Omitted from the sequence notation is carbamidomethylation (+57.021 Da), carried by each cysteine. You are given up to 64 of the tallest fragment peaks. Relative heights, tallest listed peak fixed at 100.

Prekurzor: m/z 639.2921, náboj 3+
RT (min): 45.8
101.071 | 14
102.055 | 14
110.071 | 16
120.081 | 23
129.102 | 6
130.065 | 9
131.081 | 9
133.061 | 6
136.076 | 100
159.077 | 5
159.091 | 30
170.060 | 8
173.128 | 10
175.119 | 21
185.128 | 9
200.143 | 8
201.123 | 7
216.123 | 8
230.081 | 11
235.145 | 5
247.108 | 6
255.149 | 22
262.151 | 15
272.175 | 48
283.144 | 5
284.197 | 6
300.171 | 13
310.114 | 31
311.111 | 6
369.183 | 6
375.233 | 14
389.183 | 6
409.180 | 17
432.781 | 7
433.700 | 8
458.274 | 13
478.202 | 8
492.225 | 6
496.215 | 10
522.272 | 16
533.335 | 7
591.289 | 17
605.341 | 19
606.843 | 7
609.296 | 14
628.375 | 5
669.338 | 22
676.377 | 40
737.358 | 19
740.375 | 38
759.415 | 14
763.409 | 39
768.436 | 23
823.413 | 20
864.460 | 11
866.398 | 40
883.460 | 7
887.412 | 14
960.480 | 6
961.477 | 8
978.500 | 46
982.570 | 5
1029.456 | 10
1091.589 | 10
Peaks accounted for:
- imm(Q), 101.071
- imm(E), 102.055
- imm(H), 110.071
- imm(F), 120.081
- imm(Y), 136.076
- SL-CO internal, 173.128
- y1, 175.119
- SL internal, 201.123
- y2, 262.151
- b3, 310.114
- b7^2, 369.183
- y3, 375.233
- b4, 409.180
- b8^2, 433.700
- y4-CH4SO, 458.274
- b5-H2O, 478.202
- b5, 496.215
- y4, 522.272
- b6-H2O, 591.289
- y5-CH4SO, 605.341
- b6, 609.296
- y5, 669.338
- y6-CH4SO, 676.377
- b7, 737.358
- y6, 740.375
- y7-CH4SO, 823.413
- b8, 866.398
- y7, 887.412
- b9, 1029.456
Putative peptide: DGHVSLQEYM[+15.9949]AFM[+15.9949]ISR
Confidence in the match: very high, 99%
Chemical formula: C82H126N22O27S2
Mass error: -3.1 ppm
Explained intensity: 58%
Backbone bonds with an ion: 13 of 15
Protein match: Spectrin alpha chain, non-erythrocytic 1 (Sptan1, P16546)
Position in protein: 2383-2398
Protein's organism: Mus musculus
Measured neutral mass: 1914.854 Da

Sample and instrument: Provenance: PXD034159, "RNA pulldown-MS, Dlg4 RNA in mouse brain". In terms of species, the sample is from Mus musculus. Sample details: material: brain lysate; extract: RNA pulldown eluate (biotin elution). For digestion, trypsin was used. Instrument | Q Exactive HF.